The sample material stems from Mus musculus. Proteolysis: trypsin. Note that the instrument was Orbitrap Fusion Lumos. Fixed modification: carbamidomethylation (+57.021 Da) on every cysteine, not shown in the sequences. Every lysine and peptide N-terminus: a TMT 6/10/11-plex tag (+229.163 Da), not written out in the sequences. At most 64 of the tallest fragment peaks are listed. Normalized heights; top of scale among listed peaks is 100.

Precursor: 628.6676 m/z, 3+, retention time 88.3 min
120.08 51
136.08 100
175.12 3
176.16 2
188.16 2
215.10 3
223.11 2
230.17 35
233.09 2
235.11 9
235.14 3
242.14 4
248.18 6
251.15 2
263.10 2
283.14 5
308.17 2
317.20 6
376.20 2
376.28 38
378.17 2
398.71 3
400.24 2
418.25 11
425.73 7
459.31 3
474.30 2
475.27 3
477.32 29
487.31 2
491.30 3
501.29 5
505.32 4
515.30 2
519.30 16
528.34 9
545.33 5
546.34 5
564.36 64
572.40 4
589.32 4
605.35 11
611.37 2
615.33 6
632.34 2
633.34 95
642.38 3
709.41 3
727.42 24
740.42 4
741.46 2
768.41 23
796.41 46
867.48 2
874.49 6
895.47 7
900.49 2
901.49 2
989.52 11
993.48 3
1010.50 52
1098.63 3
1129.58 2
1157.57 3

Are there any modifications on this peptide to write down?
No, nothing to report.

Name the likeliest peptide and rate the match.
- STTNYVDFYSTK, probability 99%

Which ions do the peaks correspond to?
120.08 = F immonium; 136.08 = Y immonium; 215.10 = internal-VD; 230.17 = whole tag; 235.11 = internal-DF-CO; 263.10 = internal-DF; 317.20 = b1; 376.28 = y1; 378.17 = internal-YVD; 400.24 = b2-H2O; 418.25 = b2; 459.31 = y2-H2O; 477.32 = y2; 491.30 = a3; 501.29 = b3-H2O; 519.30 = b3; 546.34 = y3-H2O; 564.36 = y3; 605.35 = a4; 615.33 = b4-H2O; 633.34 = b4; 709.41 = y4-H2O; 727.42 = y4; 768.41 = a5; 796.41 = b5; 867.48 = a6; 874.49 = y5; 895.47 = b6; 989.52 = y6; 993.48 = b7-NH3; 1010.50 = b7; 1129.58 = a8; 1157.57 = b8

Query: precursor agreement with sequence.
Taking 628.6646 as the calculated m/z, the error equals +4.8 ppm.